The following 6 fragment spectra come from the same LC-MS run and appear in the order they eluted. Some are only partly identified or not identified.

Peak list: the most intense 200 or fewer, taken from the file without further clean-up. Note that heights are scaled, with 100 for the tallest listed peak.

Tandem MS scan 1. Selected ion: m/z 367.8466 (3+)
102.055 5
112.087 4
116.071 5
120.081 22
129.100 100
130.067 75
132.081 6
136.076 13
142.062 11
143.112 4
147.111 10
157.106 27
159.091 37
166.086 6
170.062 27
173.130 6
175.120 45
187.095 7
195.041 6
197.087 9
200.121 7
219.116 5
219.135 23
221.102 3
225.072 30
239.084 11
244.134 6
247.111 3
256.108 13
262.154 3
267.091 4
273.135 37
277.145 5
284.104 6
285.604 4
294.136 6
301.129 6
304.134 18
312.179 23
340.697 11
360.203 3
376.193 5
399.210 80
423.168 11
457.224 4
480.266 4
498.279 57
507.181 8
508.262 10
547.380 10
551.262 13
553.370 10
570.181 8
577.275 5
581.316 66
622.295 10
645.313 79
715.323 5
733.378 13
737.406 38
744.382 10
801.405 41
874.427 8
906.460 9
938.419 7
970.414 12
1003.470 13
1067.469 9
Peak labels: y1 (175.120), y2 (312.179), y3 (399.210), y4 (498.279), y5 (645.313), y6 (744.382), y7 (801.405), b2 (301.129), b4 (457.224), y4-18 (480.266), y5-64 (581.316), y7-64 (737.406), b2-17 (284.104), a2 (273.135), int. GVM[Oxidation] (304.134), immonium R-17 (112.087), immonium W (159.091)
Match: NWGVM[Oxidation]VSHR
Chance of being right: 99%
Also possible: none close

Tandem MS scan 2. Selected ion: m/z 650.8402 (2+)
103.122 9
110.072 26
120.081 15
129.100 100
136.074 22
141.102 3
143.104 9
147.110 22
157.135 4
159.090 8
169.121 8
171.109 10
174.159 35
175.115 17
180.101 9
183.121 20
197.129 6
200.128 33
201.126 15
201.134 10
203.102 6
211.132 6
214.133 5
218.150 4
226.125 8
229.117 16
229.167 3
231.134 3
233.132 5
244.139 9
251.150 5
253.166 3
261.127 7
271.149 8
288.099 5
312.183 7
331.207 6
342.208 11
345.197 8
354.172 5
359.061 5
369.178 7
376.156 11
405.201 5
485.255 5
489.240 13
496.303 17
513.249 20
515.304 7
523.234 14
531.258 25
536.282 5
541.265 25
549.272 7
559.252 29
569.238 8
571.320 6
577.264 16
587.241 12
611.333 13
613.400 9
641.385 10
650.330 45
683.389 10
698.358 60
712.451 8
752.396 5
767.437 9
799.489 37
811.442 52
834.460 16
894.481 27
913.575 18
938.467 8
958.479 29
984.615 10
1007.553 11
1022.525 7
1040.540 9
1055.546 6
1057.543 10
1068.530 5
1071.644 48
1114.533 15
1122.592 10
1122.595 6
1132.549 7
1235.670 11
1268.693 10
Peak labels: y2 (312.183), y4 (496.303), y5 (611.333), y6 (698.358), y7 (811.442), y8 (958.479), y9^2 (536.282), b2 (229.117), b3 (342.208), b4 (489.240), y8-64 (894.481), y10-64 (1122.592), a2 (201.126), int. DIM[Oxidation] (376.156), immonium H (110.072)
Match: IDIM[Oxidation]ISDALHR selected as M+1
Chance of being right: 99%
Also possible: none close

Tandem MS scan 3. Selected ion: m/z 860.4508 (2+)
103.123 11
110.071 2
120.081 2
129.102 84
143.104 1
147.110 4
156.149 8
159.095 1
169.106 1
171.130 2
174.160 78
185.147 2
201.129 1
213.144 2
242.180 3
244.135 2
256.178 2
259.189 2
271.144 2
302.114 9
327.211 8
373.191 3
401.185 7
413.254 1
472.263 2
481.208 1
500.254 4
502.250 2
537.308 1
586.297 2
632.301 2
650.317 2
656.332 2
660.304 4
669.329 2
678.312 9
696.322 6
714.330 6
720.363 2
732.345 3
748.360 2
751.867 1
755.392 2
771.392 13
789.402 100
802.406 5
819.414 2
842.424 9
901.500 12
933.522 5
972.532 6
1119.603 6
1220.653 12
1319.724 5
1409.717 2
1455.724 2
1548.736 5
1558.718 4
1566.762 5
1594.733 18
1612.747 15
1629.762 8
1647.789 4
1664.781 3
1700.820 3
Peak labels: no ion series assigned
Match: none found

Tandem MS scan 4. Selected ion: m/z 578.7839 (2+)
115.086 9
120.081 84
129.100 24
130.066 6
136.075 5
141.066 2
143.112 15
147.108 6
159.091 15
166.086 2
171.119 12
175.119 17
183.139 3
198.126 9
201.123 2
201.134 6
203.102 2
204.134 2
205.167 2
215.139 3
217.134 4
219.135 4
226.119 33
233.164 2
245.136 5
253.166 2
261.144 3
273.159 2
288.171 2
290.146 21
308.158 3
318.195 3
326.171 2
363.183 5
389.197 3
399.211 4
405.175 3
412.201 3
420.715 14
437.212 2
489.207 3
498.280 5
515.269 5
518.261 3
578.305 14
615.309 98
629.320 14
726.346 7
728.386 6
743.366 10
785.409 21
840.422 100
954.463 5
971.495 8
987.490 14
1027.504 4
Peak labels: y1 (175.119), y3 (399.211), y4 (498.280), y5 (629.320), y6 (728.386), y7 (785.409), y8 (971.495), y8-17 (954.463), immonium W (159.091)
Match: ANWGVMVSHR
Chance of being right: 90%
Also possible: none close

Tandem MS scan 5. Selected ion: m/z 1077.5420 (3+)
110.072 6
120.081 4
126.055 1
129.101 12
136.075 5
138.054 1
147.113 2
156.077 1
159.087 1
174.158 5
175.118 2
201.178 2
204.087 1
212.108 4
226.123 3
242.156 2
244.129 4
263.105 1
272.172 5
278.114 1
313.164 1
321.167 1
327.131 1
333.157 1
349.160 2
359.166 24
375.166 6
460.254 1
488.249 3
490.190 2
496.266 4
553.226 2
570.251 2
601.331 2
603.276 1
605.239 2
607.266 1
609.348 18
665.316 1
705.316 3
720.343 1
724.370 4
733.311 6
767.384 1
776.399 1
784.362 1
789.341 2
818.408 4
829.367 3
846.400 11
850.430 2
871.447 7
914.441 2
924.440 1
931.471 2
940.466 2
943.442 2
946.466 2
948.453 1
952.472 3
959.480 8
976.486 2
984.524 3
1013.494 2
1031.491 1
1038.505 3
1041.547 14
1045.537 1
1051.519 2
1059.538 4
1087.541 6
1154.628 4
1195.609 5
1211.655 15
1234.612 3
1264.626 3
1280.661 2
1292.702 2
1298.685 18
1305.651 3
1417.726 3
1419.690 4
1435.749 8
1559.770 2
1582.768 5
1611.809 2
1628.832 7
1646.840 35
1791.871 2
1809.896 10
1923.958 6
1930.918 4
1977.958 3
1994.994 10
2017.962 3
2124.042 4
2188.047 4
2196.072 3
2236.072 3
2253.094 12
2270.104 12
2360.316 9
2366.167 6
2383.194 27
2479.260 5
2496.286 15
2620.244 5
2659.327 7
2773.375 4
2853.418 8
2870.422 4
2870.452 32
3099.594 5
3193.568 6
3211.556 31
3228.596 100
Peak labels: y1 (175.118), y2 (272.172), y4 (496.266), y5 (609.348), y6 (724.370), y7 (871.447), y8 (984.524), y9 (1041.547), y10 (1154.628), y11 (1211.655), y12 (1298.685), y13 (1435.749), y15 (1646.840), y16 (1809.896), y17 (1923.958), y18 (1994.994), y20 (2270.104), y21 (2383.194), y22 (2496.286), y23 (2659.327), y24 (2773.375), y25 (2870.452), b2 (244.129), b5 (570.251), b6 (733.311), b7 (846.400), b8 (959.480), b9 (1087.541), b10 (1234.612), b11 (1305.651), b12 (1419.690), b13 (1582.768), b16 (1930.918), b17 (2017.962), b19 (2188.047), b23 (2620.244), b25 (2870.422), y12-18 (1280.661), y13-18 (1417.726), y15-18 (1628.832), y16-18 (1791.871), y18-17 (1977.958), y19-18 (2124.042), y20-17 (2253.094), y21-17 (2366.167), y22-17 (2479.260), b2-18 (226.123), b5-17 (553.226), b7-17 (829.367), a6 (705.316), a7 (818.408), precursor (3228.596), int. FD (263.105), int. NY (278.114), int. DPN (327.131), int. FAN (333.157), int. PNH (349.160), int. PNY (375.166), int. LQFA (460.254), int. PNYI (488.249), int. DPNY (490.190), int. PNYIL (601.331), immonium H (110.072), immonium F (120.081), immonium Y (136.075)
Match: KDDPNYILQFANYPNHSGLGLFDIHSPR selected as M+2
Chance of being right: 99%
Also possible: none close

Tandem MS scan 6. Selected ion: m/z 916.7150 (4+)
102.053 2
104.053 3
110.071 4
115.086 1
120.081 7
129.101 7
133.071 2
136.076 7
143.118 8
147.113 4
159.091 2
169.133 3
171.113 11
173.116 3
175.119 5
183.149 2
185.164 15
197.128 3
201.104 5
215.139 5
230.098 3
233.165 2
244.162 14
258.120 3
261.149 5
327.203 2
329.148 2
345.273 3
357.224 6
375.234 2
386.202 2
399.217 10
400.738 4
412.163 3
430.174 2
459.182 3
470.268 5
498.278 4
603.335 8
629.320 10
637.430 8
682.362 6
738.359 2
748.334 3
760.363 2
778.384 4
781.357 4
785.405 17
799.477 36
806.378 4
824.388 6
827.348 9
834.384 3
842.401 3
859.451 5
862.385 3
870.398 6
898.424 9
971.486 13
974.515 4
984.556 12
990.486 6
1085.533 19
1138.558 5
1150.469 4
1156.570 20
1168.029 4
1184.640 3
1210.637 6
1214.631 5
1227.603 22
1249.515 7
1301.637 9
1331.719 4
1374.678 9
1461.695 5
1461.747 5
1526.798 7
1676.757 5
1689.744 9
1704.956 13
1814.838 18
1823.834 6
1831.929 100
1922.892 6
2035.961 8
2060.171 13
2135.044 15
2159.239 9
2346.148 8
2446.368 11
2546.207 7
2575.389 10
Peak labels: y1 (175.119), y3 (375.234), y5 (603.335), y7 (799.477), y9 (984.556), y14 (1526.798), y20^3 (738.359), b3 (327.203), b18 (2035.961), b19 (2135.044), b21 (2346.148), y3-18 (357.224), b23-18 (2546.207), a2 (185.164), int. SLGQ (386.202), int. PNMS (430.174), immonium M (104.053), immonium H (110.071), immonium F (120.081), immonium W (159.091)
Match: VINSGAEWLHIDIMDGHFVPNMSLGQPVVESLR selected as M+3
Chance of being right: 90%
Also possible: none close

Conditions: Enzyme used for proteolysis: trypsin.